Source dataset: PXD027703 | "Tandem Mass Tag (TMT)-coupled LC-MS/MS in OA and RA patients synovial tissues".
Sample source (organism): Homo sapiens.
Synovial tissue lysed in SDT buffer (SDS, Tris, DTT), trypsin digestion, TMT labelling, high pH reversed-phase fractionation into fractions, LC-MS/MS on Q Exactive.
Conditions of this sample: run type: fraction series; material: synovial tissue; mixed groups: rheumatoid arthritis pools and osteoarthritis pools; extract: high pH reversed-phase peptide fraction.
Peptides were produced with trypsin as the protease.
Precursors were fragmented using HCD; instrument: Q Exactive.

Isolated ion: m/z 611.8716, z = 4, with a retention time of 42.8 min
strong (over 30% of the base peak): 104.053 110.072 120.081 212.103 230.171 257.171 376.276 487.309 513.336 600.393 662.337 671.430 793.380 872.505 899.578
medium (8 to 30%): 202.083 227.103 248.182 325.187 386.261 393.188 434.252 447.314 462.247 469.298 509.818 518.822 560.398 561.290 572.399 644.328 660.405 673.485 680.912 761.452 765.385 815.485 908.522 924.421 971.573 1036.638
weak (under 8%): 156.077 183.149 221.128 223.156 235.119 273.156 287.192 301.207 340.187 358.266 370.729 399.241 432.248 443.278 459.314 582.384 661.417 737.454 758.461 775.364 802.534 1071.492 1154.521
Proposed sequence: [+229.1629]-GVTIASGGVLPNIHPELLAK[+229.1629] (0.99)
Mods: a TMT 6/10/11-plex tag on the N-terminus and a TMT 6/10/11-plex tag on K20 | Formula: C106[13C]8H192N26[15N]2O30 | Calculated mass: 2443.4568 Da | Explained intensity: 61% | Protein: Core histone macro-H2A.1 (MACROH2A1, O75367) | Residues: 97-116 | Protein's organism: Homo sapiens | Neutral mass: 2443.457 Da | Residues whose order the peaks leave open: P11-I13, P15-E16
Marked peaks:
- 899.578: y6
- 376.276: y1
- 487.309: b3
- 110.072: immonium H
- 600.393: b4
- 230.171: cleaved tag
- 872.505: b8
- 212.103: PN internal
- 671.430: b5
- 447.314: y2
- 325.187: LPN internal
- 680.912: y10^2
- 462.247: PNIH internal
- 386.261: b2
- 560.398: y3
- 469.298: b3-18
- 572.399: a4
- 673.485: y4
- 202.083: SGG internal
- 971.573: b9
- 509.818: y7-18^2
- 1036.638: y7
- 815.485: b7
- 227.103: PE internal
- 518.822: y7^2
- 758.461: b6
- 582.384: b4-18
- 340.187: PEL internal
- 358.266: a2
- 459.314: a3
- 737.454: y11^2
- 235.119: HP internal
- 287.192: b1